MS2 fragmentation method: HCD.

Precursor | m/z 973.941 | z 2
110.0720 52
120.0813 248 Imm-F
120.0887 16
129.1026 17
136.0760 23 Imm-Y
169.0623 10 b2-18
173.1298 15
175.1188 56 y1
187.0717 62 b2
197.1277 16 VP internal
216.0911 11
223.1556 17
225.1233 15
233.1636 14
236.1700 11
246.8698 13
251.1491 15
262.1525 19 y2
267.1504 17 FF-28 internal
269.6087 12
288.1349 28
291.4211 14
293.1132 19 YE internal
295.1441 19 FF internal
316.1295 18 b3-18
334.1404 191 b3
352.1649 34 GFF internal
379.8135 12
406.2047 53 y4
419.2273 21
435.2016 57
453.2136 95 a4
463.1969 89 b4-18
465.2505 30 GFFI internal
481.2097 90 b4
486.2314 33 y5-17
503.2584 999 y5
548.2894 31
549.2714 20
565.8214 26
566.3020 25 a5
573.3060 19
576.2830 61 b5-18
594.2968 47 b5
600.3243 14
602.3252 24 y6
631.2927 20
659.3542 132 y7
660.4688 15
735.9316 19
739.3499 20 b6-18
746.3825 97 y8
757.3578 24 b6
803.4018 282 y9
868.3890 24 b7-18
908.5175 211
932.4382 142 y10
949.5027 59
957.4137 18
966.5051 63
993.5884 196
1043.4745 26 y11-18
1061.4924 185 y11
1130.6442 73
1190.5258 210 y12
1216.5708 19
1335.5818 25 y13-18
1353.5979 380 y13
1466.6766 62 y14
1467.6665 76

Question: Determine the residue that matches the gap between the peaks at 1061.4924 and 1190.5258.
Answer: Subtraction gives 129.0334, which matches the residue mass of glutamate (E) (129.0426).

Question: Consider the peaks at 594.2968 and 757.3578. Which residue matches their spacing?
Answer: Observed difference: 163.0610. Matching residue: tyrosine (Y). Residue mass: 163.0633.

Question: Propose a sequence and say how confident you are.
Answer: EGFFIYEEEGSGVPGSSR
Estimated confidence: 0.99

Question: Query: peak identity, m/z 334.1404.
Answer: Assignment for m/z 334.1404: b3, i.e. the first 3 residues (EGF), charge 1+.

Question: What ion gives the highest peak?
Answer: m/z 503.2584 is labelled y5, which refers to the last 5 residues (PGSSR), charge 1+.

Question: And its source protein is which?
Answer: Raftlin-2 (RFTN2, Q52LD8), residues 318 to 335.